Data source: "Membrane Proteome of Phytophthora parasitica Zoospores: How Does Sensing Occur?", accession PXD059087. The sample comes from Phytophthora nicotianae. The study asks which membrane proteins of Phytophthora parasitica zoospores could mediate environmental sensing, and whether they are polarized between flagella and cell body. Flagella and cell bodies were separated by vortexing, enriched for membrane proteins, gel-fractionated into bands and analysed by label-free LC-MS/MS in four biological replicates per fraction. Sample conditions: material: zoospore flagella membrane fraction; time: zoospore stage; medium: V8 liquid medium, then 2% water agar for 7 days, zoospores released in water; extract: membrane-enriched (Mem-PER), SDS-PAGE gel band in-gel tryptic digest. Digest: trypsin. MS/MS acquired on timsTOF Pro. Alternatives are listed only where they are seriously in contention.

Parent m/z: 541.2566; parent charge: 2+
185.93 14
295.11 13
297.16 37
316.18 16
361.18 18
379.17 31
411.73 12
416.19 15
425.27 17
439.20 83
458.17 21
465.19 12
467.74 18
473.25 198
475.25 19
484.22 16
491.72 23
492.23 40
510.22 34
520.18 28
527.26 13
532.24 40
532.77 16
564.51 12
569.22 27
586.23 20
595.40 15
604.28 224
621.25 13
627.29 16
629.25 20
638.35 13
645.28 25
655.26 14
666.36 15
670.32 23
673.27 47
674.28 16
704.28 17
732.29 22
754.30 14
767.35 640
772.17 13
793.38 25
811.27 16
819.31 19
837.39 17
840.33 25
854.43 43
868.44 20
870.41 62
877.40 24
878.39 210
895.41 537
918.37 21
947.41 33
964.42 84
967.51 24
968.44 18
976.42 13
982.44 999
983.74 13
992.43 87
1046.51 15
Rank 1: VSQYMYYK [near certain, 99%]
Monoisotopic mass: 1080.4950 Da
Precursor mass error: +3.4 ppm
Bond coverage: 5 of 7
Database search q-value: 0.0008
Protein match: Elongin-C (AM587_10006653, W2IR84)
Position in protein: 66-73
Organism: Phytophthora nicotianae
Residues whose order the peaks leave open: Y6-K8
What each peak is:
- 982.44: y7
- 767.35: y5
- 895.41: y6
- 604.28: y4
- 878.39: y6-NH3
- 473.25: y3
- 964.42: y7-H2O
- 297.16: b3-H2O
- 491.72: y7++
- 918.37: b7-NH3
- 586.23: QYMY internal